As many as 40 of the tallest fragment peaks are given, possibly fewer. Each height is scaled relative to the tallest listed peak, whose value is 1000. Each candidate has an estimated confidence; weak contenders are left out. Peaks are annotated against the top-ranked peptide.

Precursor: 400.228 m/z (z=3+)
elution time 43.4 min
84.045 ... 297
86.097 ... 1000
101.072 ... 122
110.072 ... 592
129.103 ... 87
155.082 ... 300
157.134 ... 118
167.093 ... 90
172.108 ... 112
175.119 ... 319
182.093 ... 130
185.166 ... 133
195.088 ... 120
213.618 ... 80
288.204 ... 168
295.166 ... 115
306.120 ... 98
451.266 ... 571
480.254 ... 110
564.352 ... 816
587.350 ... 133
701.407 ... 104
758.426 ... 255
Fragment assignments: 175.119 is y1 +R; 288.204 is y2 +I; 451.266 is y3 +Y; 564.352 is y4 +L; 701.407 is y5 +H; 758.426 is y6 +G; 182.093 is b2-H2O; 480.254 is b5-H2O; 101.072 is a1; 172.108 is a2; 167.093 is internal GH-CO; 195.088 is internal GH; 84.045 is imm. Q-NH3; 86.097 is imm. L/I; 110.072 is imm. H
Interpretation: QALQGHLYIR 0.99
Modified residues: none
Chemical formula: C54H87N17O14
Cleavages seen: 6 of 9

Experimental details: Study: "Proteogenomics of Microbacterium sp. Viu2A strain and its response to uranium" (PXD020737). Biological source: Microbacterium sp. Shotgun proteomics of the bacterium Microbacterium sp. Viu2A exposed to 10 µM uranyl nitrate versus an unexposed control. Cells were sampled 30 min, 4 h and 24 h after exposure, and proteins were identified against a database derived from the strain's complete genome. Conditions of this sample: strain: Viu2A. Proteins were cut into peptides with trypsin. Note that the instrument was Q Exactive HF.